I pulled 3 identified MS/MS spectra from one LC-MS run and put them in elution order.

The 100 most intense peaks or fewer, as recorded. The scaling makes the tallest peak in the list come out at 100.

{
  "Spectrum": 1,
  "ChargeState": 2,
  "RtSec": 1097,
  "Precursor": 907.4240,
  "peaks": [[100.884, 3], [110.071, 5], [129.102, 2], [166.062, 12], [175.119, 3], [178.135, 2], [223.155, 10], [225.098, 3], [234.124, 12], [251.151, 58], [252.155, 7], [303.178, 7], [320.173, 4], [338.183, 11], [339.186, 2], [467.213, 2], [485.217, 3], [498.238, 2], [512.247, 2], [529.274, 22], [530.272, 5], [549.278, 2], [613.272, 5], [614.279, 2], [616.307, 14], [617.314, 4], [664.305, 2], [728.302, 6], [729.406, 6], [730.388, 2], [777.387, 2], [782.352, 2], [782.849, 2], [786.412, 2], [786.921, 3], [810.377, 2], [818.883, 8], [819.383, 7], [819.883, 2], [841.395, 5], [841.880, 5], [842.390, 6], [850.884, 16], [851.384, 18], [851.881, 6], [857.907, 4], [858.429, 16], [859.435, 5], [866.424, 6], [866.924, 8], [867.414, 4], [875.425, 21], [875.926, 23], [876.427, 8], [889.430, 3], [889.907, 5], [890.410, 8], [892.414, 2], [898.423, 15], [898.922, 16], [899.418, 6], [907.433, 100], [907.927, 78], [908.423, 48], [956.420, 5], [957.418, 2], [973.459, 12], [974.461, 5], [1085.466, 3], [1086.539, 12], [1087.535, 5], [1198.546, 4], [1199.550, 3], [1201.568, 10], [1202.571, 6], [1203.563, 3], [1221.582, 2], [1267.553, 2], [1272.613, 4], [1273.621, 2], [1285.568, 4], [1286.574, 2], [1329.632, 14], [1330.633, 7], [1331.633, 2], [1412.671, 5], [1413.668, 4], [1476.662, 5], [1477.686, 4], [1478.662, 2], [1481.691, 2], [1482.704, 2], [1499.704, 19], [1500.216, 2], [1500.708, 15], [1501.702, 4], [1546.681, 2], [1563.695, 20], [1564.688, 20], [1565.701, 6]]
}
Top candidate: LHSM(ox)GADIDELSPEQR
ID confidence: near certain
Alternative assignments: none
Modified residues: oxidation on M4 | Share of listed intensity explained: 63% | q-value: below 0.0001
Explained peaks: 110.07 imm H, 175.12 y1, 223.16 a2, 225.10 internal HS, 251.15 b2, 252.16 b2 iso1, 303.18 y2, 320.17 b3-H2O, 338.18 b3, 339.19 b3 iso1, 467.21 b4-H2O, 485.22 b4, 512.25 y4-NH3, 529.27 y4, 530.27 y4 iso1, 549.28 b6-CH4SO, 613.27 b6, 614.28 b6 iso1, 616.31 y5, 617.31 y5 iso1, 664.31 b7-CH4SO, 728.30 b7, 777.39 b8-CH4SO, 782.35 y14++, 782.85 y14++ iso1, 818.88 y15-CH4SO++, 819.38 y15-CH4SO++ iso1, 819.88 y15-CH4SO++ iso2, 841.40 b8, 841.88 y15-H2O++, 850.88 y15++, 851.38 y15++ iso1, 851.88 y15++ iso2, 858.43 y7, 859.44 y7 iso1, 875.43 p-CH4SO++, 875.93 p-CH4SO++ iso1, 876.43 p-CH4SO++ iso2, 892.41 b9-CH4SO, 898.42 p-H2O++, 898.92 p-H2O++ iso1, 899.42 p-H2O++ iso2, 956.42 b9, 957.42 b9 iso1, 973.46 y8, 974.46 y8 iso1, 1085.47 b10, 1086.54 y9, 1087.54 y9 iso1, 1198.55 b11, 1199.55 b11 iso1, 1201.57 y10, 1202.57 y10 iso1, 1221.58 b12-CH4SO, 1267.55 b12-H2O, 1272.61 y11, 1273.62 y11 iso1, 1285.57 b12, 1286.57 b12 iso1, 1329.63 y12, 1330.63 y12 iso1, 1331.63 y12 iso2, 1412.67 y13-CH4SO, 1413.67 y13-CH4SO iso1, 1476.66 y13, 1499.70 y14-CH4SO, 1500.71 y14-CH4SO iso1, 1501.70 y14-CH4SO iso2, 1546.68 y14-NH3, 1563.70 y14, 1564.69 y14 iso1, 1565.70 y14 iso2

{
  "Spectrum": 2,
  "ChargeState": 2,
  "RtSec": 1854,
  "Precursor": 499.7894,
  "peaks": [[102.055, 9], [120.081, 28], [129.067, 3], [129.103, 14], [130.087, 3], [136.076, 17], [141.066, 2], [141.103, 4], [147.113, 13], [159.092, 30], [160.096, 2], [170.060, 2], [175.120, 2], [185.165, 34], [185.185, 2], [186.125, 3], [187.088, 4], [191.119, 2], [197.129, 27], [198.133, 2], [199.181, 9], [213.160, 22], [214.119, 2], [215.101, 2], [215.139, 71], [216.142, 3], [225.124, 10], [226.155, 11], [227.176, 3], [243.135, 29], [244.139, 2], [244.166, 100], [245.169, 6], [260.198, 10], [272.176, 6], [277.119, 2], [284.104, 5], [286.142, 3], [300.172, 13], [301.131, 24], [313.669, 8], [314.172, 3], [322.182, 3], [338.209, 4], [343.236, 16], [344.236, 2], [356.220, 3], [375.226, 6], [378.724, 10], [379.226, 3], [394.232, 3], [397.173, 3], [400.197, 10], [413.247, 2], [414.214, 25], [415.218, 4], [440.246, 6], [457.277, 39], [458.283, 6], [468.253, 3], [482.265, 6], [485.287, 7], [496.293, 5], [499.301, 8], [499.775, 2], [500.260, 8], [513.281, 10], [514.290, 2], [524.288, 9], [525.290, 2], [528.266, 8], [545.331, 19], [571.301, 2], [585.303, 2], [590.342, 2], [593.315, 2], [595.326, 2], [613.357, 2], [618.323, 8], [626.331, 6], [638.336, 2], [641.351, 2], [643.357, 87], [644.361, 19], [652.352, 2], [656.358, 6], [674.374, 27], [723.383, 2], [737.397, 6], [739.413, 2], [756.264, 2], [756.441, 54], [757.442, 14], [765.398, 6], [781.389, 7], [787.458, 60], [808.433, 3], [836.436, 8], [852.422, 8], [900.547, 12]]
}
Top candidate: ELLWNVPK
ID confidence: near certain
Alternative assignments: none
Modified residues: none | Share of listed intensity explained: 65% | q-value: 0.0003
Explained peaks: 102.06 a1, 129.10 y1-H2O, 130.09 y1-NH3, 147.11 y1, 159.09 imm W, 160.10 imm W iso1, 186.13 internal NV-CO, 197.13 internal VP, 198.13 internal VP iso1, 199.18 internal LL-CO, 214.12 internal NV, 215.14 a2, 216.14 a2 iso1, 225.12 b2-H2O, 226.16 y2-H2O, 227.18 internal LL, 243.14 b2, 244.14 b2 iso1, 244.17 y2, 245.17 y2 iso1, 272.18 internal LW-CO, 300.17 internal LW, 301.13 internal WN, 313.67 y5-NH3++, 314.17 y5-NH3++ iso1, 322.18 y5++, 338.21 b3-H2O, 343.24 y3, 344.24 y3 iso1, 356.22 b3, 378.72 y6++, 379.23 y6++ iso1, 400.20 internal WNV, 414.21 internal LWN, 415.22 internal LWN iso1, 457.28 y4, 458.28 y4 iso1, 513.28 internal LWNV, 524.29 b4-H2O, 525.29 b4-H2O iso1, 626.33 y5-NH3, 638.34 b5-H2O, 643.36 y5, 644.36 y5 iso1, 737.40 b6-H2O, 739.41 y6-NH3, 756.44 y6, 757.44 y6 iso1
Looks chimeric with: VLIEGIDLK (2+), giving 213.16 b2, 260.20 y2, 375.23 y3, 545.33 y5, 674.37 y6, 787.46 y7, 900.55 y8

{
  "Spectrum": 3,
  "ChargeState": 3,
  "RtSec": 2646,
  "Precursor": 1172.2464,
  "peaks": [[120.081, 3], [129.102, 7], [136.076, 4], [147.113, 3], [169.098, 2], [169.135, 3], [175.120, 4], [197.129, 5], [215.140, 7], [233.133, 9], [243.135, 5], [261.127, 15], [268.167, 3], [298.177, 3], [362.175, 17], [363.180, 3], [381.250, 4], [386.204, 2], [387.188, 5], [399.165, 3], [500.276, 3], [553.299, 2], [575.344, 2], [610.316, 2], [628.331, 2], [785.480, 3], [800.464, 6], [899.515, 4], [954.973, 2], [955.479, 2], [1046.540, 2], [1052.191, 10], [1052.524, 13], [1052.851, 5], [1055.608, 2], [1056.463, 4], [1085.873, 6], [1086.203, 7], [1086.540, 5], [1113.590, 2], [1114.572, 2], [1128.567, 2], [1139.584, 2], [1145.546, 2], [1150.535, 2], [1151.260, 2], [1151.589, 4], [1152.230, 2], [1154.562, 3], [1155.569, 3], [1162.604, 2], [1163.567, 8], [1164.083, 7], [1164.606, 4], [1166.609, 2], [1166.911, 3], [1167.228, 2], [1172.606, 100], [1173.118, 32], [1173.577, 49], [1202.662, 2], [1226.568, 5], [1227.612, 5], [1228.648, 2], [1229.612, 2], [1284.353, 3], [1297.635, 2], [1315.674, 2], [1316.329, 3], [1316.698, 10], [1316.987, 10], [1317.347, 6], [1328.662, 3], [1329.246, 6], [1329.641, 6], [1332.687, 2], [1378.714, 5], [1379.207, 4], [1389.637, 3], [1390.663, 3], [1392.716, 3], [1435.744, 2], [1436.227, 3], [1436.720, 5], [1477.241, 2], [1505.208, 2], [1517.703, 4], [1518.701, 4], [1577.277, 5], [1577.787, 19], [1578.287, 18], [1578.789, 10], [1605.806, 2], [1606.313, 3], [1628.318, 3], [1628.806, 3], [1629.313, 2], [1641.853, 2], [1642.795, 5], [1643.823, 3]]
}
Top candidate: M(ox)ITPWDVSDDLDYKKTMEQFGVNPISEIVK
ID confidence: very likely
Alternative assignments: none
Modified residues: oxidation on M1 | Share of listed intensity explained: 17% | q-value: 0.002
Explained peaks: 120.08 imm F, 129.10 y1-H2O, 136.08 imm Y, 147.11 y1, 197.13 b2-CH4SO, 233.13 a2, 261.13 b2, 298.18 b3-CH4SO, 362.18 b3, 363.18 b3 iso1, 399.17 internal PWD, 575.34 y5, 785.48 y7, 899.52 y8, 1055.61 y10, 1113.59 y19++, 1202.66 y11, 1227.61 y21++, 1328.66 y23++, 1505.21 b26-H2O++, 1577.28 y27++

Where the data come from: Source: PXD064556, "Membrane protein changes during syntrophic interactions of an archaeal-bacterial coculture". Organisms in this study: Nitratidesulfovibrio vulgaris str. Hildenborough and Methanococcus maripaludis S2. The proteins were cleaved with trypsin. Acquisition: HCD on Orbitrap Exploris 480.